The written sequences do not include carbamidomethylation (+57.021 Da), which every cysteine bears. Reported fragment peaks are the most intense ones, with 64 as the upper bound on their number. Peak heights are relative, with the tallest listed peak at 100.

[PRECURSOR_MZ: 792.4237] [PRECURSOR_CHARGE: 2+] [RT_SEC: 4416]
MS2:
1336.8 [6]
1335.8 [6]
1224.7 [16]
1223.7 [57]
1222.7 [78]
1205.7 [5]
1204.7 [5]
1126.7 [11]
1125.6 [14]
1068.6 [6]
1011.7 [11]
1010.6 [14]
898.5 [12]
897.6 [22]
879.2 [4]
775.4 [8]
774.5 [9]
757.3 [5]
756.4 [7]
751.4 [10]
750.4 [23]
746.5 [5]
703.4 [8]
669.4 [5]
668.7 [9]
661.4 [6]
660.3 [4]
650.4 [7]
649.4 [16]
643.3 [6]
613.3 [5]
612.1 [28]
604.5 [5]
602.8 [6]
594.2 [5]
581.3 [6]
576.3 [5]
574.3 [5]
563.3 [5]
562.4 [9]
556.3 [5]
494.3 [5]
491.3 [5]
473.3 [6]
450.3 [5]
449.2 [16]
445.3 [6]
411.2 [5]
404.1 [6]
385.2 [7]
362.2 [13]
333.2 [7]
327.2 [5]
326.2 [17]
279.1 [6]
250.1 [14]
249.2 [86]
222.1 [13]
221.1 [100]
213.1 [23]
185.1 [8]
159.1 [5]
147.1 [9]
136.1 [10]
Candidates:
1. TFLPDLFTSLSSQK - secure
PTMs: none
Elemental formula: C73H114N16O23
Precursor mass error: +5.4 ppm
Intensity explained: 68%
Bond coverage: 10 of 13
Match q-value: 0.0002
Source protein: RNA-editing substrate-binding complex 6 protein domain-containing protein (Tb11.01.8430, Q381B6)
Protein positions: 457-470
Protein's organism: Trypanosoma brucei
Precursor neutral mass: 1582.833 Da
Fragment ions:
- a2, 221.1
- b2, 249.2
- y11, 1222.7
- y11 isotope, 1223.7
- y11++, 612.1
- y7, 750.4
- y8, 897.6
- y6, 649.4
- y4, 449.2
- y9, 1010.6
- y10, 1125.6
- y3 or b3, 362.2
- y8 isotope, 898.5
- y9 isotope, 1011.7
- y10 isotope, 1126.7
- y7 isotope, 751.4
- y5, 562.4
- y12++, 668.7
- y1, 147.1
- y6 isotope, 650.4
- y12, 1335.8
- y12 isotope, 1336.8
- b5-H2O, 556.3
- b5, 574.3
- b6-H2O, 669.4
- y4 isotope, 450.3

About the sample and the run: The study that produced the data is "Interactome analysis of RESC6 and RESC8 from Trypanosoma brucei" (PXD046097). Species of origin: Trypanosoma brucei. Sample details: strain: procyclic form 29-13; material: mitochondrial extract; extract: streptavidin pulldown of biotinylated proteins; genotype: RESC6-TurboID, RESC14 RNAi. The digest was prepared with trypsin. Peptides were fragmented with HCD and the spectra were recorded on Orbitrap Fusion Lumos. Fragments were measured at unit resolution, so match them within 0.5 m/z.